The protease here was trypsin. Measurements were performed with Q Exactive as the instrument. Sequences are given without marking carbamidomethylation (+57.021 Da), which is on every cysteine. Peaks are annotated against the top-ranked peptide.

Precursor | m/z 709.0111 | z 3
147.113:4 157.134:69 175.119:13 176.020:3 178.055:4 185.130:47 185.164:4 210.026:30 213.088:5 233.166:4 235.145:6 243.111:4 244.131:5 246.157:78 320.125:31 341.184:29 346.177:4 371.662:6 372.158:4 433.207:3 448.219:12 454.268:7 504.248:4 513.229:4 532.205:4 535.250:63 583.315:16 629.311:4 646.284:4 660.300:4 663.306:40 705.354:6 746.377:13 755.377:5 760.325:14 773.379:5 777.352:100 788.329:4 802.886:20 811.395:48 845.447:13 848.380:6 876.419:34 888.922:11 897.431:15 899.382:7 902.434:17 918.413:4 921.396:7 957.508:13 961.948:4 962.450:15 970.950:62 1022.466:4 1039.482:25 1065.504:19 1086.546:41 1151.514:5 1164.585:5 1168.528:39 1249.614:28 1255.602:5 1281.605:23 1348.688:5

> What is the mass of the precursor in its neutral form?
That works out to 2124.011 Da: (m/z − 1.00728) × 3.

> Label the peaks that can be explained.
157.134 is a2 | 175.119 is y1 | 185.130 is b2 | 213.088 is internal-DP | 243.111 is internal-NQ | 244.131 is internal-DK | 246.157 is y2 | 320.125 is internal-FGD | 341.184 is internal-PDK | 433.207 is internal-LFGD | 448.219 is y4 | 454.268 is internal-PDKI | 504.248 is b5 | 535.250 is y5 | 583.315 is internal-PDKIE | 646.284 is y6-NH3 | 663.306 is y6 | 705.354 is y12^2+ | 746.377 is internal-PDKIEY | 760.325 is y7-NH3 | 777.352 is y7 | 802.886 is y14-NH3^2+ | 811.395 is y14^2+ | 876.419 is y8 | 888.922 is y16-NH3^2+ | 897.431 is y16^2+ | 957.508 is b9 | 961.948 is y17-H2O^2+ | 962.450 is y17-NH3^2+ | 970.950 is y17^2+ | 1022.466 is y9-NH3 | 1039.482 is y9 | 1086.546 is b10 | 1151.514 is y10-NH3 | 1168.528 is y10 | 1249.614 is b11 | 1281.605 is y11 | 1348.688 is b12

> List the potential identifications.
ALFGDPDKIEYVNQSSDAR
Chance of being right: 99%

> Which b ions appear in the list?
b2, b5, b9, b10, b11 and b12.

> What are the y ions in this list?
y1, y2, y4, y5, y6, y7, y8, y9, y10, y11, y12, y14, y16 and y17.

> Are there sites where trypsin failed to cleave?
Yes, 1; the enzyme did not cut after K8.